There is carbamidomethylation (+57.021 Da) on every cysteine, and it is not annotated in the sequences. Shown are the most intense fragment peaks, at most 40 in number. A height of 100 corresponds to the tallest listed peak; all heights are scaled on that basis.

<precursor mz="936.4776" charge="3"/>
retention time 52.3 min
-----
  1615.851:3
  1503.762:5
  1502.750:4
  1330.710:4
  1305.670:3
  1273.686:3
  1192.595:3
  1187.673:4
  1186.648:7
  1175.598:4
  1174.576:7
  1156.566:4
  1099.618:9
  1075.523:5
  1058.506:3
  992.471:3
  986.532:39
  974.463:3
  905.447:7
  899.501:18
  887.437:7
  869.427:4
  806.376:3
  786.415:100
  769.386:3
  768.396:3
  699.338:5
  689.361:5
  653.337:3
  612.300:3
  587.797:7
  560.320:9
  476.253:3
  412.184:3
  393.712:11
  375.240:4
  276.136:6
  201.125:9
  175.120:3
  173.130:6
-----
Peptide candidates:
1. TVFQGDGTVSTVLGN(deam)GSSLSLPEGQSLR (firm, 99%)
Formula: C119H195N33O45
Theoretical neutral mass: 2806.3985 Da
Share of listed intensity explained: 90%
Observed mass: 2806.411 Da
Order not fixed by the main ion series: T1-V2, F3-Q4, G5-T8, T11-V12, G14-N15, G24-Q25, S26-L27
Peak labels:
-----
  1615.851:3 [y16]
  1503.762:5 [y15 isotope]
  1502.750:4 [y15]
  1330.710:4 [y13]
  1305.670:3 [b13]
  1273.686:3 [y12]
  1192.595:3 [b12]
  1187.673:4 [?]
  1186.648:7 [y11]
  1175.598:4 [?]
  1174.576:7 [b12-H2O]
  1156.566:4 [?]
  1099.618:9 [y10]
  1075.523:5 [b11-H2O]
  1058.506:3 [?]
  992.471:3 [b10]
  986.532:39 [y9]
  974.463:3 [b10-H2O]
  905.447:7 [b9]
  899.501:18 [y8]
  887.437:7 [b9-H2O]
  869.427:4 [?]
  806.376:3 [b8]
  786.415:100 [y7]
  769.386:3 [y7-NH3]
  768.396:3 [y7-H2O]
  699.338:5 [?]
  689.361:5 [y6]
  653.337:3 [?]
  612.300:3 [internal PEGQSL]
  587.797:7 [?]
  560.320:9 [y5]
  476.253:3 [b4]
  412.184:3 [internal PEGQ]
  393.712:11 [y7 2+]
  375.240:4 [y3]
  276.136:6 [internal FQ]
  201.125:9 [b2]
  175.120:3 [y1]
  173.130:6 [a2]
-----

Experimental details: Sample origin: Homo sapiens. Fragment ions were generated by HCD.